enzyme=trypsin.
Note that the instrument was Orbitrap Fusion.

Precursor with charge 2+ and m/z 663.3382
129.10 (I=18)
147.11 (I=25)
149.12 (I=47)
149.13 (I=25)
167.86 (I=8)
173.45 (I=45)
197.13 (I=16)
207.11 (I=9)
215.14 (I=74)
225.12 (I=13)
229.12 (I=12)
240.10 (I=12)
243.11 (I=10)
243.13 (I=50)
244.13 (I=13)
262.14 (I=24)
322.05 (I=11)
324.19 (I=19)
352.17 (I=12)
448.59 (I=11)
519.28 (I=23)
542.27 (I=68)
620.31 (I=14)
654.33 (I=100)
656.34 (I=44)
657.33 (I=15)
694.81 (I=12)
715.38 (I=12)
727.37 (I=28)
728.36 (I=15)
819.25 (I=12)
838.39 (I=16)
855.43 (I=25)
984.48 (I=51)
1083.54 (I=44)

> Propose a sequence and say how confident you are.
#1 EIVEQAHGSLDK | 99%

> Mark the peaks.
m/z 147.11: y1 +K
m/z 262.14: y2 +D
m/z 519.28: y5 +GSL
m/z 656.34: y6 +H
m/z 727.37: y7 +A
m/z 855.43: y8 +Q
m/z 984.48: y9 +E
m/z 1083.54: y10 +V
m/z 542.27: y10++
m/z 243.13: b2 +EI
m/z 129.10: y1-H2O
m/z 225.12: b2-H2O
m/z 324.19: b3-H2O
m/z 215.14: a2
m/z 654.33: prec-H2O++
m/z 229.12: internal VE

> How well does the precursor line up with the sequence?
theoretical_mz=663.3384; error=-0.3 ppm.

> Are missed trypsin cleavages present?
Missed sites: 0.

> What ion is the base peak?
Peak at m/z 654.33, assigned prec-H2O++: the whole peptide after loss of water.

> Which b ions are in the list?
b2.